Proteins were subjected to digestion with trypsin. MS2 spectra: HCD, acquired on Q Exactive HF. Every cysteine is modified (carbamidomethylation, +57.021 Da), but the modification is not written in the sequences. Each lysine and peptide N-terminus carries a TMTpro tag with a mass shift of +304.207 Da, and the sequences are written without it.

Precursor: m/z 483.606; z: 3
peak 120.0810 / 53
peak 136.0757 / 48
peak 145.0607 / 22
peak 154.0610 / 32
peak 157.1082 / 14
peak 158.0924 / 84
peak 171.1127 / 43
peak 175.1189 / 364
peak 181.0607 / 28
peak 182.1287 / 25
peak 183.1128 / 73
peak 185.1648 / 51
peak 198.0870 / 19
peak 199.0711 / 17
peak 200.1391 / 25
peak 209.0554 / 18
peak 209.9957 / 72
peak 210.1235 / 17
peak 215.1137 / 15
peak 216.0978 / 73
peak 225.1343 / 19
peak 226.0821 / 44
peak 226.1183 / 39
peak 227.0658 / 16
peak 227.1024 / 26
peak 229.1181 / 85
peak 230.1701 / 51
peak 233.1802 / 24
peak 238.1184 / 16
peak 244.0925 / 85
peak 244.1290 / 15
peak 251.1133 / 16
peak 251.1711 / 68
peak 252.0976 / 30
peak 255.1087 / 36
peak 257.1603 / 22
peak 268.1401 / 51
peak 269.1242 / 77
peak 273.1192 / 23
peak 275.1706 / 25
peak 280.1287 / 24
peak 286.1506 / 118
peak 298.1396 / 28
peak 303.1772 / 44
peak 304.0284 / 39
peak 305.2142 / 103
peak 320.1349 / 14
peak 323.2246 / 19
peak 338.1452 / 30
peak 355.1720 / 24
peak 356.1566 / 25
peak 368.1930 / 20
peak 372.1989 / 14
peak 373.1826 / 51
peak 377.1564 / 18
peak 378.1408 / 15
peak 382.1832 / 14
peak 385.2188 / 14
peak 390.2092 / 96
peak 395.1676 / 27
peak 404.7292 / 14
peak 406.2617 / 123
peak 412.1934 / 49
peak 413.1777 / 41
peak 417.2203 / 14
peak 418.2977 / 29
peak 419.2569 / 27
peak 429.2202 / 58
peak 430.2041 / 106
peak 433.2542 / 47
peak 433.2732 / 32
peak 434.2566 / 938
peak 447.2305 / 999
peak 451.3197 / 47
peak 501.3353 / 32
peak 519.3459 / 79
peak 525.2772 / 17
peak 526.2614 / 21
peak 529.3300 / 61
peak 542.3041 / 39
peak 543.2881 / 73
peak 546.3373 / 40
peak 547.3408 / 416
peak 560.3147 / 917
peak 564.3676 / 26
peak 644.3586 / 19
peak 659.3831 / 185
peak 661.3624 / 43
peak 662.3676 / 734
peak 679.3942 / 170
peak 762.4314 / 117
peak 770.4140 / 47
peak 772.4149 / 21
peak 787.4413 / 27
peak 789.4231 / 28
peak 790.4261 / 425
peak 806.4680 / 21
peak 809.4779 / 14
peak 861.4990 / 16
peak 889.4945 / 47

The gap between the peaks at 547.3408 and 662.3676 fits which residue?
Gap: 115.0268 | Match: aspartate (D) | Residue mass: 115.0269

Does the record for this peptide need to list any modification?
Modifications to report: none.

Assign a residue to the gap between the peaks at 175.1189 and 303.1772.
Measured gap 128.0583 versus residue mass 128.0586: a match to glutamine (Q).

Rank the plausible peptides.
EIDQVIGSQR [confident]

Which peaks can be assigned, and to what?
int GS at 145.0607, y1-H2O at 157.1082, y1-NH3 at 158.0924, int IG at 171.1127, y1 at 175.1189, int SQ-H2O at 198.0870, y4-H2O^2+ at 215.1137, int SQ at 216.0978, int ID at 229.1181, int DQ at 244.0925, int GSQ-H2O at 255.1087, int GSQ at 273.1192, y2-NH3 at 286.1506, y2 at 303.1772, tag ion at 305.2142, y3-H2O at 372.1989, y3-NH3 at 373.1826, y7-H2O^2+ at 385.2188, y3 at 390.2092, a1 at 406.2617, y4-H2O at 429.2202, y4-NH3 at 430.2041, b1 at 434.2566, y4 at 447.2305, a2 at 519.3459, b2-H2O at 529.3300, y5-H2O at 542.3041, y5-NH3 at 543.2881, b2 at 547.3408, y5 at 560.3147, b3-H2O at 644.3586, y6 at 659.3831, b3 at 662.3676, a4 at 762.4314, y7-NH3 at 770.4140, b4-H2O at 772.4149, y7 at 787.4413, b4 at 790.4261, a5 at 861.4990, b5 at 889.4945

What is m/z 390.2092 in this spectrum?
m/z 390.2092 is identified as y3, representing the last 3 residues (SQR), charge 1+.